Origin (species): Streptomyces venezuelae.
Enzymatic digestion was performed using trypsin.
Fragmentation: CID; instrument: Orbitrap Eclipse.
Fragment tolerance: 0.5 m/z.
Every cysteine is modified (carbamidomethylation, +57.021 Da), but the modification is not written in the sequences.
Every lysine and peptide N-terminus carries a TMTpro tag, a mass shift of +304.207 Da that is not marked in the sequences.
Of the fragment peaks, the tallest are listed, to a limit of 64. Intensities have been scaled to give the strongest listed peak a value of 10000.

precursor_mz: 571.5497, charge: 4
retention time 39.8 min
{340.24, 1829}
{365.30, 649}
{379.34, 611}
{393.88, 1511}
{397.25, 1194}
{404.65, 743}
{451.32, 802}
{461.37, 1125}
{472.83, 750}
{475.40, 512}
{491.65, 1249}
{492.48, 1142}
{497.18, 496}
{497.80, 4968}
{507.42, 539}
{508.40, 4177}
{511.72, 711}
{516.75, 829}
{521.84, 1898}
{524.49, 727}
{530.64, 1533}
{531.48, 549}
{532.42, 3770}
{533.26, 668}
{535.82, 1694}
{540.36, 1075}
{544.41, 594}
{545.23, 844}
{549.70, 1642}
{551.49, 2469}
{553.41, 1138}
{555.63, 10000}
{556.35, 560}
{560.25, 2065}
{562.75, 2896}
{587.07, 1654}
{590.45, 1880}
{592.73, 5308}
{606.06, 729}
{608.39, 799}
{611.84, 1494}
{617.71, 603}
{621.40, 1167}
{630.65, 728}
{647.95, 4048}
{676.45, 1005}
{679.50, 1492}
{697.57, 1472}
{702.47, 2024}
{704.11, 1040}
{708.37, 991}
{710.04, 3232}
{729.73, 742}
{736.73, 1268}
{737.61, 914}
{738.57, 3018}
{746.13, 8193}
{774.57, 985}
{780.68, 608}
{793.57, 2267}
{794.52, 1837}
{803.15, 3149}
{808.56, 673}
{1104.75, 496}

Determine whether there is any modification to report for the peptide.
Yes. To be listed: oxidation on M4.

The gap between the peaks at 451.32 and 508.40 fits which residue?
Subtraction gives 57.08, which matches the residue mass of glycine (G) (57.02).

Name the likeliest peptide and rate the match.
GVAM[Oxidation]NPVDHPHGGGEGK (firm)

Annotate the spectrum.
451.32 y1 | 461.37 b2 | 497.80 y12³⁺ | 508.40 y2 | 521.84 y8²⁺ | 532.42 b3 | 533.26 b3 isotope | 535.82 y13³⁺ | 590.45 y9²⁺ | 592.73 b15³⁺ | 611.84 b16³⁺ | 621.40 b9²⁺ | 647.95 y10²⁺ | 676.45 y4-H2O | 679.50 b4 | 697.57 y11²⁺ | 738.57 b11²⁺ | 746.13 y12²⁺ | 793.57 b5 | 803.15 y13²⁺ | 808.56 y6 | 1104.75 b8

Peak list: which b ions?
b2, b3, b4, b5, b8, b9, b11, b15 and b16.

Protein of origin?
Large ribosomal subunit protein uL2 (rplB, A0A5P2DLZ8), residues 223 to 239.

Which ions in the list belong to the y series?
y1, y2, y6, y8, y9, y10, y11, y12 and y13.